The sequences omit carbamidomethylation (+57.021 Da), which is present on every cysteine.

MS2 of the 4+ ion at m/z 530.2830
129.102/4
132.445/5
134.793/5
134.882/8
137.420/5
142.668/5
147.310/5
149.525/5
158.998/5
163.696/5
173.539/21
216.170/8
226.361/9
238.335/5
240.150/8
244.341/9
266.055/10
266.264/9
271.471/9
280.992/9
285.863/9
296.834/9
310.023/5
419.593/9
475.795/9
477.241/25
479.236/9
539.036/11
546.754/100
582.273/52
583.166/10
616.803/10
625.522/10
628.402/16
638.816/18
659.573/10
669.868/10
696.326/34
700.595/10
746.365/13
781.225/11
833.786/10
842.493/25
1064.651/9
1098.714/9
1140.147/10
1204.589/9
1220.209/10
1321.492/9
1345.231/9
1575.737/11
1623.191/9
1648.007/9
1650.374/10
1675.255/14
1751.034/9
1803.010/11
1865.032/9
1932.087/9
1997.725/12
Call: VSKISLVDLAGSERADSSGAR
Assignment confidence: 0.90
PTMs: none | Chemical formula: C87H152N28O33 | Share of listed intensity explained: 37% | Backbone bonds with an ion: 6 of 20 | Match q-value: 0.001 | From protein: Kinesin-like protein KIF1C (KIF1C, O43896) | Protein positions: 241-261 | Order taken from the database: V1-L6, G11-D16, S17-R21
Peak annotations: 546.754 -> y11(2+), 582.273 -> y12(2+), 696.326 -> y14(2+), 842.493 -> b8, 477.241 -> y5, 638.816 -> y13(2+), 628.402 -> b6

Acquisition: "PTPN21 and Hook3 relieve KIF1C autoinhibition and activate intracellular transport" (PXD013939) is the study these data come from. Biological source: Homo sapiens. The peptides result from digestion with trypsin. Instrument: Orbitrap Fusion.